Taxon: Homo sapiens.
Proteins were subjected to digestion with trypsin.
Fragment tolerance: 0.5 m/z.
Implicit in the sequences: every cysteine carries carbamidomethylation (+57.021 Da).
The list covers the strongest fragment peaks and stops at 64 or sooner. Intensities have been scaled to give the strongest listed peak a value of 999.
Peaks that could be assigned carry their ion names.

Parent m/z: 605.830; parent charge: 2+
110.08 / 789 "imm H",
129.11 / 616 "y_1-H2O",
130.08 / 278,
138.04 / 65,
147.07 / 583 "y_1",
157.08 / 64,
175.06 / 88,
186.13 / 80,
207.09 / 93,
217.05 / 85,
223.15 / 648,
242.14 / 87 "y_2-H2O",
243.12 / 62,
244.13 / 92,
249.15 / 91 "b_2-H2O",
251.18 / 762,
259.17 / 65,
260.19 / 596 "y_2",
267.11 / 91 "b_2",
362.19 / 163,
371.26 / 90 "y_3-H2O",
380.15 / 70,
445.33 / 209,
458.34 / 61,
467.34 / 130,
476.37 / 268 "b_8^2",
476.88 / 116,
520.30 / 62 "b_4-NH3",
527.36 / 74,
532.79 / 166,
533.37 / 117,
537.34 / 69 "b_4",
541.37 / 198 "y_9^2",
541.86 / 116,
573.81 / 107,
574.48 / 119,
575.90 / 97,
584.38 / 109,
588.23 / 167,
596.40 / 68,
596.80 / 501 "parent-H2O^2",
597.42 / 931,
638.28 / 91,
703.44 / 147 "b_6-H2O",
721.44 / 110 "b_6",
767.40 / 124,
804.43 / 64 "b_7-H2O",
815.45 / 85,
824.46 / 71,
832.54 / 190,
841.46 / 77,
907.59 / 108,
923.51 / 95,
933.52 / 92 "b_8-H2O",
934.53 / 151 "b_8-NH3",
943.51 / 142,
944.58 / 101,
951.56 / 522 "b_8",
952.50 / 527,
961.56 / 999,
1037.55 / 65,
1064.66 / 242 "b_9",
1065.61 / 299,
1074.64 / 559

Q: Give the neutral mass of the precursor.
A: 1209.645 Da, where the mass equals 2 times (m/z − 1.00728).

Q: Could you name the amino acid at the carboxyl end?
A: K, that is, lysine.

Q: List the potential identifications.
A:
* EHNRLATELK	99%

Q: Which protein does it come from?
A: Myeloperoxidase (MPO, P05164), residues 422 to 431.

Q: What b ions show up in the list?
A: b2, b4, b6, b8 and b9.

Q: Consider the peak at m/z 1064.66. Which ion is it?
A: That peak, m/z 1064.66, is b_9: the first 9 residues (EHNRLATEL), charge 1+.